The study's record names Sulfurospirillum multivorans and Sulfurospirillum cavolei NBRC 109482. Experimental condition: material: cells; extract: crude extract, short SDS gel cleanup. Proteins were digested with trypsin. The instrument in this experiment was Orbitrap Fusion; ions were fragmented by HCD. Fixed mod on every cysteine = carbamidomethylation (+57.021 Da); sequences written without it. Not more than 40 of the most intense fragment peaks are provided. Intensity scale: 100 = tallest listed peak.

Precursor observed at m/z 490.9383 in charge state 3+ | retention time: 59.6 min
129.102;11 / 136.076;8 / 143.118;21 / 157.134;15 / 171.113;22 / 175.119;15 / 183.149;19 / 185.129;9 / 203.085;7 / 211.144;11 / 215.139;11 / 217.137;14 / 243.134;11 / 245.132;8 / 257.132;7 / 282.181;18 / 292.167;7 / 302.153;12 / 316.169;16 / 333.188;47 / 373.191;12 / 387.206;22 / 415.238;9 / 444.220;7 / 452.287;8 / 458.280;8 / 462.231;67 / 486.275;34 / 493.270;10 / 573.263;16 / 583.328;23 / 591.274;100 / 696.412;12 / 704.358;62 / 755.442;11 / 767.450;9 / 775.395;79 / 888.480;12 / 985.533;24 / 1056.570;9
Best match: VAMIAPIALEEGTR [99%]
PTMs: none | Chemical formula: C64H111N17O20S | Calculated monoisotopic mass: 1469.7912 Da | Explained intensity: 92% | Bonds covered: 11 of 13 | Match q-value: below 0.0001 | Taxon: Sulfurospirillum multivorans | Measured neutral mass: 1469.793 Da
Matched peaks:
mz,ion
143.118,a2
157.134,int IA-CO
171.113,b2
175.119,y1
183.149,int PI-CO
185.129,int IA
203.085,int AM
211.144,int PI
215.139,int LE-CO
217.137,int MI-CO
243.134,int LE
245.132,int MI
282.181,int IAP
302.153,b3
316.169,int AMI
333.188,y3
387.206,int AMIA
415.238,b4
444.220,y4-H2O
458.280,a5
462.231,y4
486.275,b5
493.270,y9++
573.263,y5-H2O
583.328,b6
591.274,y5
696.412,b7
704.358,y6
767.450,b8
775.395,y7
888.480,y8
985.533,y9
1056.570,y10